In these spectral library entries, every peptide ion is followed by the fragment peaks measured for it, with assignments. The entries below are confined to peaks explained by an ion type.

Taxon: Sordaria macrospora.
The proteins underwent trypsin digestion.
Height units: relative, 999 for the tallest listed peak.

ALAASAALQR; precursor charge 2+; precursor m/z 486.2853
	157.133 Th, 999 a2
	787.442 Th, 888 y8
	185.128 Th, 884 b2
	645.366 Th, 649 y6
	716.408 Th, 532 y7
	86.097 Th, 461 L/I immonium
	256.165 Th, 403 b3
	558.335 Th, 264 y5
	416.260 Th, 119 y3
	175.119 Th, 115 y1
	143.082 Th, 80 int AA
	230.113 Th, 73 int AAS
	115.086 Th, 67 int AA-CO
	303.177 Th, 52 y2
	159.076 Th, 49 int AS
	327.202 Th, 43 b4
	396.222 Th, 42 b5-H2O
	286.151 Th, 38 y2-NH3
	212.103 Th, 37 int AAS-H2O
	299.208 Th, 36 a4
	301.150 Th, 31 int AASA
	414.235 Th, 24 b5
	467.260 Th, 15 b6-H2O
	698.391 Th, 15 y7-H2O
	399.235 Th, 14 y3-NH3
Reliability: confident

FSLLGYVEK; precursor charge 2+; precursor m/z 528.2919
	120.081 Th, 999 F immonium
	86.097 Th, 559 L/I immonium
	595.307 Th, 522 y5
	708.393 Th, 442 y6
	207.113 Th, 403 a2
	821.475 Th, 302 y7
	235.107 Th, 261 b2
	330.180 Th, 241 b3-H2O
	908.508 Th, 228 y8
	276.155 Th, 151 y2
	258.144 Th, 125 y2-H2O
	375.223 Th, 123 y3
	217.097 Th, 104 b2-H2O
	147.113 Th, 82 y1
	199.180 Th, 79 int LL-CO
	320.160 Th, 75 int GYV
	334.175 Th, 72 int LGY
	538.289 Th, 67 y4
	129.102 Th, 57 y1-H2O
	136.075 Th, 46 Y immonium
	221.091 Th, 45 int GY
	348.190 Th, 42 b3
	173.128 Th, 42 int SL-CO
	433.247 Th, 41 int LGYV
	201.124 Th, 38 int SL
	229.118 Th, 37 int VE
	449.202 Th, 34 int GYVE
	227.174 Th, 30 int LL
	890.493 Th, 30 y8-H2O
	130.086 Th, 29 y1-NH3
	447.259 Th, 29 int LLGY
	84.081 Th, 23 K-NH3 immonium
Reliability: confident

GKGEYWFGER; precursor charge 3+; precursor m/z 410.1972
	508.250 Th, 999 y4
	361.183 Th, 906 y3
	120.081 Th, 693 F immonium
	159.092 Th, 668 W immonium
	136.076 Th, 367 Y immonium
	175.119 Th, 317 y1
	535.251 Th, 146 b5
	721.330 Th, 113 b6
	186.124 Th, 106 b2
	372.189 Th, 93 b4
	304.164 Th, 61 y2
	491.224 Th, 58 y4-NH3
	158.093 Th, 58 y1-NH3
	187.071 Th, 55 int GE
	344.155 Th, 53 y3-NH3
	517.239 Th, 53 b5-H2O
	507.257 Th, 53 a5
	159.078 Th, 39 int GE-CO
	254.630 Th, 34 y4^2
	205.097 Th, 33 int FG
	478.231 Th, 29 int KGEY
Reliability: confident